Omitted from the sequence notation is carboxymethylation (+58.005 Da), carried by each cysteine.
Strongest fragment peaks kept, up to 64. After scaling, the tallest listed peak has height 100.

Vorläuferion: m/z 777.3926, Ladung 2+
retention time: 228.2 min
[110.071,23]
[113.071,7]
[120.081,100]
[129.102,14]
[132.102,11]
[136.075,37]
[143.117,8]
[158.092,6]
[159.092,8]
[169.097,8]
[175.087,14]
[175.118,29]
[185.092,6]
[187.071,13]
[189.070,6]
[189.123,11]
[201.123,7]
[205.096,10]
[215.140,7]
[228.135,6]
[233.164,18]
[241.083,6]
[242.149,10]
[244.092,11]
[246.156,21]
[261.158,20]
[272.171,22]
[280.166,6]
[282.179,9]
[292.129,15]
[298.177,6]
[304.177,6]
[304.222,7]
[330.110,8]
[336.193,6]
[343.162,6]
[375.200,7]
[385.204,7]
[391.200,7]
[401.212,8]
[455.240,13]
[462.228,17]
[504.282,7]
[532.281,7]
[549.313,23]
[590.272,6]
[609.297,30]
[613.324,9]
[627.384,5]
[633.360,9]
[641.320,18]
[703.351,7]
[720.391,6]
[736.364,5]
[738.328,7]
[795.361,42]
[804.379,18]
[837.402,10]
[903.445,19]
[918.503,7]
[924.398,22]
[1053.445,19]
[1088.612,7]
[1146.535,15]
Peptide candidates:
1. FLCPAIMSPSLFGL (90%)
Monoisotopic mass: 1552.7670 Da
Mass error: +2.4 ppm
Intensity explained: 26%
Bonds covered: 8 of 13
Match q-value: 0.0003
Precursor neutral mass: 1552.771 Da
Peptide ends: one end was not made by the enzyme
Fragment matches:
ion	m/z
immonium F	120.081
b2	261.158
a2	233.164
y2	189.123
y1	132.102
int PAI	282.179
y6	633.360
int CPA	330.110
b6	703.351
b5	590.272
y3	336.193
y7	720.391
int PSL	298.177
int PSL-H2O	280.166

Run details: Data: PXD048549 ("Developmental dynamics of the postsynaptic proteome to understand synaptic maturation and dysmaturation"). The study's record names Callithrix jacchus and Mus musculus. Conditions of this sample: health: normal; time: adult; extract: postsynaptic density fraction. enzyme=trypsin. Which instrument and fragmentation? Q Exactive HF-X and HCD.